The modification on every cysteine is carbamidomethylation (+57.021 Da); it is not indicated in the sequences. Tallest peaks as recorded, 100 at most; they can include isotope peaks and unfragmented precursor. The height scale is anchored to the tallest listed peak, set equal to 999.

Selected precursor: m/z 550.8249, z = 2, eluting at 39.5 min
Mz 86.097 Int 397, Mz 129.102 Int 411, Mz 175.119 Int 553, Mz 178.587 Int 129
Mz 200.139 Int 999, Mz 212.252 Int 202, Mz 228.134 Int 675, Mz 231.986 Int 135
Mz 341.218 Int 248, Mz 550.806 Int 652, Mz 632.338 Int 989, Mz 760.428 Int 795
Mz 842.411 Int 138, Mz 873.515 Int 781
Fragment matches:
86.097 imm L/I
175.119 y1
200.139 a2
228.134 b2
341.218 b3
632.338 y5
760.428 y6
873.515 y7
Match: NLLKTQLDR
Probability correct: 99%
Monoisotopic mass: 1099.6350 Da | Explained intensity: 77% | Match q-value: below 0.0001 | Source protein: 30S ribosomal protein S3 (rpsC, A0ACD4B4N2) | Residues: 45-53 | Precursor neutral mass: 1099.635 Da

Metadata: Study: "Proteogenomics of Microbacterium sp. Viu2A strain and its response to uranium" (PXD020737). The sample comes from Microbacterium sp. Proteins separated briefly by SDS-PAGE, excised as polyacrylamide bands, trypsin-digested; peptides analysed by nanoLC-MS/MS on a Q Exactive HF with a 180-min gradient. Conditions of this sample: strain: Viu2A. Digestion enzyme: trypsin. MS/MS acquired on Q Exactive HF.